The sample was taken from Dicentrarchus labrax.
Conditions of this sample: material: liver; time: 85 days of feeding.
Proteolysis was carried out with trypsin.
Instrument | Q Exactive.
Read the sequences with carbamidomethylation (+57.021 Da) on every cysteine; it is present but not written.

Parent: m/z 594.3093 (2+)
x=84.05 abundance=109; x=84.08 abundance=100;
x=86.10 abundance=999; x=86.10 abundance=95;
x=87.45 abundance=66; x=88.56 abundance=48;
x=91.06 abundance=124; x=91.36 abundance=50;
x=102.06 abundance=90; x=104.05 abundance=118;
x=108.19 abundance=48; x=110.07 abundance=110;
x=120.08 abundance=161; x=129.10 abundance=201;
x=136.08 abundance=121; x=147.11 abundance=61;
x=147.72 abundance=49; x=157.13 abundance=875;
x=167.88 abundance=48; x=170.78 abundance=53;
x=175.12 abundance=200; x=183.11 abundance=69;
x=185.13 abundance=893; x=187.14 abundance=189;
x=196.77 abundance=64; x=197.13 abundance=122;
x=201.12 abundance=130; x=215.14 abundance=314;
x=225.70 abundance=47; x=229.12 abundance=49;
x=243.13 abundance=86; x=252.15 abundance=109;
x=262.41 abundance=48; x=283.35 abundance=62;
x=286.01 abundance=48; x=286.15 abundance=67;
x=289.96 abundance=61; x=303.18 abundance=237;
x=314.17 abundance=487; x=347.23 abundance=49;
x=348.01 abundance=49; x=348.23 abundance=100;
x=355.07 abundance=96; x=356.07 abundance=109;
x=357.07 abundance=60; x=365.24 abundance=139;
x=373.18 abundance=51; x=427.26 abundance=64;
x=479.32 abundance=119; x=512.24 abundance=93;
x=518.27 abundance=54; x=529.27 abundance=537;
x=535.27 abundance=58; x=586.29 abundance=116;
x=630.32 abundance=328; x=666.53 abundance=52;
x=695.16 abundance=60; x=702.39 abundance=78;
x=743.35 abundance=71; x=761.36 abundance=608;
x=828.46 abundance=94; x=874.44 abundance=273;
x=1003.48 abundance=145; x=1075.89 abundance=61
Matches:
- ALEIMTPEQR (prob. 99%)
Modified residues: none | Elemental formula: C50H86N14O17S | Theoretical neutral mass: 1186.6016 Da | Backbone bonds with an ion: 7 of 9 | Species: Dicentrarchus labrax | Residues the ladder does not order: A1-L2, P7-E8
Peak labels: 84.05 [imm. E-H2O] | 86.10 [imm. L/I] | 102.06 [imm. E] | 104.05 [imm. M] | 157.13 [a2] | 175.12 [y1] | 185.13 [b2] | 215.14 [internal LE-CO] | 243.13 [internal LE] | 286.15 [y2-NH3] | 303.18 [y2] | 314.17 [b3] | 427.26 [b4] | 512.24 [y4-NH3] | 529.27 [y4] | 630.32 [y5] | 743.35 [y6-H2O] | 761.36 [y6] | 874.44 [y7] | 1003.48 [y8]